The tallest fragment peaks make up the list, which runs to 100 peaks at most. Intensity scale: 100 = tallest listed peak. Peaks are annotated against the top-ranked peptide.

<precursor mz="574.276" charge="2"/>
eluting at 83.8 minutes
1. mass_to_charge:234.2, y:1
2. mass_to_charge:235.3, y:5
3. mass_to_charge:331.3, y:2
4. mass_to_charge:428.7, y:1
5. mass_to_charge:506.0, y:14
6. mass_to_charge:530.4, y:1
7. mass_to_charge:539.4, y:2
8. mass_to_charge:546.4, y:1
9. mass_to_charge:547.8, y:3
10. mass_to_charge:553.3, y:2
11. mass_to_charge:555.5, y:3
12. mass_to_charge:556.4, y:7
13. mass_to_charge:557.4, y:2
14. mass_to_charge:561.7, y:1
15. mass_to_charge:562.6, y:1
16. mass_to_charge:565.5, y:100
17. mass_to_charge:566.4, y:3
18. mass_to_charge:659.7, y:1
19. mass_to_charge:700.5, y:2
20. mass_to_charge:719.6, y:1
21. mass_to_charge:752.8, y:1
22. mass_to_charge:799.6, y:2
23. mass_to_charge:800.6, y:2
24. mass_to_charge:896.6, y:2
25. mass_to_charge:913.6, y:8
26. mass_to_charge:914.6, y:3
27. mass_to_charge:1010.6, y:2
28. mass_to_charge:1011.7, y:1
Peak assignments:
b2	235.3
y8 2+	506.0
p-H2O 2+	565.5
y7-NH3	896.6
y7	913.6
y7 isotope	914.6
Plausible peptides: {"HPNVFGFC(pam)R": "65%"}
Precursor neutral mass: 1146.537 Da

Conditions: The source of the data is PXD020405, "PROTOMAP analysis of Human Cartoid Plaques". Organism: Homo sapiens. Sample conditions: material: carotid atherosclerotic plaque tissue; clinical group: carotid atherosclerosis; method: SDS-PAGE in-gel tryptic digest, label-free LC-MS/MS; fraction: gel band 7. Peptides were generated by digestion with trypsin. The fragments were produced by CID. The fragment scans are low resolution (about ±0.5 m/z).